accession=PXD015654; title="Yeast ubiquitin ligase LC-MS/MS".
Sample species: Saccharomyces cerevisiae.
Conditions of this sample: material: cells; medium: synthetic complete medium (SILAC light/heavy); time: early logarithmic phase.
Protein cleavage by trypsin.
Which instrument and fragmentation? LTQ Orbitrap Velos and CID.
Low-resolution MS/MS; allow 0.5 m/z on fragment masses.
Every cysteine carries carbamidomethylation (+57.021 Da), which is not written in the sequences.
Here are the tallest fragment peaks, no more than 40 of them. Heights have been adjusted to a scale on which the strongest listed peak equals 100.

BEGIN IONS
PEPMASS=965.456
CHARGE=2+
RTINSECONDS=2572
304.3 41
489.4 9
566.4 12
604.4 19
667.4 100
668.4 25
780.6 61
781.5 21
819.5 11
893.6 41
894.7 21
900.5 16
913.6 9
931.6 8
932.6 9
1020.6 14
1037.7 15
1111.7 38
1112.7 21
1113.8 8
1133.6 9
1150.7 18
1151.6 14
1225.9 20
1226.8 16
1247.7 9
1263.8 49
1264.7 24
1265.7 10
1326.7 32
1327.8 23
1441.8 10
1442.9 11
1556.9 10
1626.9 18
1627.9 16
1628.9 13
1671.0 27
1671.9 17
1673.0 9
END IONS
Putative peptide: MKNDDTNFALITFDER
P(correct): 99%
Alternatives: none found
Chemical formula: C83H128N22O29S; Monoisotopic mass: 1928.8938 Da; Explained intensity: 89%; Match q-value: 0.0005; Taxon: Saccharomyces cerevisiae; Measured neutral mass: 1928.897 Da
Assigned peaks: 304.3 is y2 +ER | 566.4 is y4 +FD | 667.4 is y5 +T | 780.6 is y6 +I | 893.6 is y7 +L | 1111.7 is y9 +FA | 1225.9 is y10 +N | 1326.7 is y11 +T | 1441.8 is y12 +D | 1556.9 is y13 +D | 1671.0 is y14 +N | 489.4 is b4 | 604.4 is b5 +D | 819.5 is b7 +TN | 1037.7 is b9 +FA | 1150.7 is b10 +L | 1263.8 is b11 +I | 1626.9 is b14 +TFD | 1020.6 is b9-NH3 | 1133.6 is b10-NH3 | 668.4 is y5 iso1 | 781.5 is y6 iso1 | 894.7 is y7 iso1 | 1112.7 is y9 iso1 | 1151.6 is b10 iso1 | 1226.8 is y10 iso1 | 1264.7 is b11 iso1 | 1327.8 is y11 iso1 | 1442.9 is y12 iso1 | 1627.9 is b14 iso1 | 1671.9 is y14 iso1